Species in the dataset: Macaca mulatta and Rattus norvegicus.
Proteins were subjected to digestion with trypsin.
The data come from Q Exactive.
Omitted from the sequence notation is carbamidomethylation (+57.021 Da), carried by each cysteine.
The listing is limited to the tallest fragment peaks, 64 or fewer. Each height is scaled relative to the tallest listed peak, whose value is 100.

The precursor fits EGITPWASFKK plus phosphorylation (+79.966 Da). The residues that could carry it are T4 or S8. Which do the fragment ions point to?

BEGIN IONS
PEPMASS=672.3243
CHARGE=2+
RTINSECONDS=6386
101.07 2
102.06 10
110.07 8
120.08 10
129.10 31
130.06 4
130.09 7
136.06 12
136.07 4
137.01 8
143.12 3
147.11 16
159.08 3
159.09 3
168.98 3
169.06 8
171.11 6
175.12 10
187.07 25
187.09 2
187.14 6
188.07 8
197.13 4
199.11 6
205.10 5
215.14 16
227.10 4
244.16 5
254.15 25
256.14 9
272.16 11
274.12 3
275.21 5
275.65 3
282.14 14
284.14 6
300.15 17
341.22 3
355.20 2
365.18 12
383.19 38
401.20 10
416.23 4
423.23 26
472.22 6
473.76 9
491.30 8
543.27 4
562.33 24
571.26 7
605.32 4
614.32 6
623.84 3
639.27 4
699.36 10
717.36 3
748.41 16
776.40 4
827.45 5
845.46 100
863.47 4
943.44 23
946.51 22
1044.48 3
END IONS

EGITPWAS[Phospho]FKK, modified at S8. The modification must be on S8, not on T4, to fit b4 at 401.20, y7²⁺ at 472.22 and y7 at 943.44.

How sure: 99%
Fragment assignments:
ion	m/z
y7-H3PO4	845.46
b4-H2O	383.19
y1-H2O	129.10
y7-H3PO4²⁺	423.23
b2	187.07
y5-H3PO4	562.33
y7	943.44
y8-H3PO4	946.51
b3	300.15
y1	147.11
y6-H3PO4	748.41
int IT	215.14
b3-H2O	282.14
a3	272.16
immonium F	120.08
b4	401.20
a1	102.06
y8-H3PO4²⁺	473.76
int PW-CO	256.14
b2-H2O	169.06
y4-H3PO4	491.30
y4-H2O	571.26
y1-NH3	130.09
int TP	199.11
y7²⁺	472.22
int GI	171.11
int IT-CO	187.14
int PW	284.14
y2	275.21
int IT-H2O	197.13
immonium W	159.09
a2	159.08
int GI-CO	143.12
y8	1044.48